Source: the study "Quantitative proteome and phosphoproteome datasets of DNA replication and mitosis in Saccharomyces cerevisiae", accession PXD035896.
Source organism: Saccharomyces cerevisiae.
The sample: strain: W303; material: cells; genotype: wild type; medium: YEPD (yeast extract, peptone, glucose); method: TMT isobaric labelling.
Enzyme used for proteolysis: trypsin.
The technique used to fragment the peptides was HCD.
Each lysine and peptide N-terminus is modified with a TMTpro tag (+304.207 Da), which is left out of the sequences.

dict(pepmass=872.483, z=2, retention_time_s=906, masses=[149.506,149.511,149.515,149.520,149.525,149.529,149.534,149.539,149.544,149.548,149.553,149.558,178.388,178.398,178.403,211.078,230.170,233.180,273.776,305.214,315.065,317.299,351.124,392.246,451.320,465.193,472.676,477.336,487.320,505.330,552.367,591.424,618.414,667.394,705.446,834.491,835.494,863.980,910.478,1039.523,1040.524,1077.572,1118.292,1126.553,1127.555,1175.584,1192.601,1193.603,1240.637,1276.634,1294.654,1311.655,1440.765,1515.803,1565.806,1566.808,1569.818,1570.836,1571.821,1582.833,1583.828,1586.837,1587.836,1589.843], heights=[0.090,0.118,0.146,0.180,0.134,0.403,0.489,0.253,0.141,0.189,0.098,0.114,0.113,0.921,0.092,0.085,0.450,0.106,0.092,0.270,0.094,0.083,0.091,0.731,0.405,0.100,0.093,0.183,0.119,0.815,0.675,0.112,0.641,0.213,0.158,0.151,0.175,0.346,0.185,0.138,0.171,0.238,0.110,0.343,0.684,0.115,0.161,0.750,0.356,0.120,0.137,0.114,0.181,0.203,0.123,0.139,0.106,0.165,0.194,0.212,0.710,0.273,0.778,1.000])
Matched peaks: 451.320 y1; 552.367 y2; 667.394 y3; 910.478 y5; 1039.523 y6; 1126.553 y7; 392.246 b1; 505.330 b2; 618.414 b3; 705.446 b4; 834.491 b5; 1077.572 b7; 1192.601 b8; 487.320 b2-H2O; 1175.584 b8-NH3; 477.336 a2; 305.214 intact tag; 1040.524 y6 iso1
Possible identities:
1. SLISENEDTK (very high, 99%)
Calculated monoisotopic mass: 1742.9547 Da
Precursor neutral mass: 1742.951 Da